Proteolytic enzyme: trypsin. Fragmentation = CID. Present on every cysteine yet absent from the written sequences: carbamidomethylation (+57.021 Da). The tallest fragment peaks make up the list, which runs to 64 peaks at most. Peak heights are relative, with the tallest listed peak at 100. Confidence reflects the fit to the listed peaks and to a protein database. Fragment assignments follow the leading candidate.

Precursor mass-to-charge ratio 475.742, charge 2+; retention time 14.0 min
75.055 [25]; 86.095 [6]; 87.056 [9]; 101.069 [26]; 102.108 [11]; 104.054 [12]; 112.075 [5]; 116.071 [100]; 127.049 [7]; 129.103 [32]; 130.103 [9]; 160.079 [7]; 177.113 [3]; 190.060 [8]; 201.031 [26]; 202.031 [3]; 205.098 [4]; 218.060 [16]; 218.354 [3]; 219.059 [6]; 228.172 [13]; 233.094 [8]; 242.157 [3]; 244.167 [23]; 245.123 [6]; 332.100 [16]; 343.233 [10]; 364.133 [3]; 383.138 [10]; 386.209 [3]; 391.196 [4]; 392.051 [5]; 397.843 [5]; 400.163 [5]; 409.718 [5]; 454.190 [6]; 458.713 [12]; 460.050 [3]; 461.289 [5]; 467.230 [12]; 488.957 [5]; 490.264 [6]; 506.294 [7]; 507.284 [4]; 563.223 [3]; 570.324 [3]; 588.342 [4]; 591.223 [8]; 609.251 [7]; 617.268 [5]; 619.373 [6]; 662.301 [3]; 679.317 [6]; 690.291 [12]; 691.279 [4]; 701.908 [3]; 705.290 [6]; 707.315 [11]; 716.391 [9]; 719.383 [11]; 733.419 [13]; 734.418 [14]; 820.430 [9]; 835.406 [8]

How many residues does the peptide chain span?
A total of 8 residues.

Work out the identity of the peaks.
y1 +P 116.07, y2 +K 244.17, y3 +V 343.23, y4 +Y 506.29, y5 +L 619.37, y6 +N 733.42, b2 +GC 218.06, b3 +N 332.10, b6 +LYV 707.32, b7 +K 835.41, y6-NH3 716.39, b5-NH3 591.22, b6-NH3 690.29, a2 190.06, a6 679.32, precursor-NH3++ 467.23, int. VK 228.17, int. NLY 391.20, int. NLYV 490.26, imm. L/I 86.10, imm. N 87.06

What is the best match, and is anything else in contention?
GCNLYVKP (99%)

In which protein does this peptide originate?
Sperm acrosome associated 5 (LOC100061578, F6YP75), residues 146 to 153.

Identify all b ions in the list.
b2, b3, b6 and b7.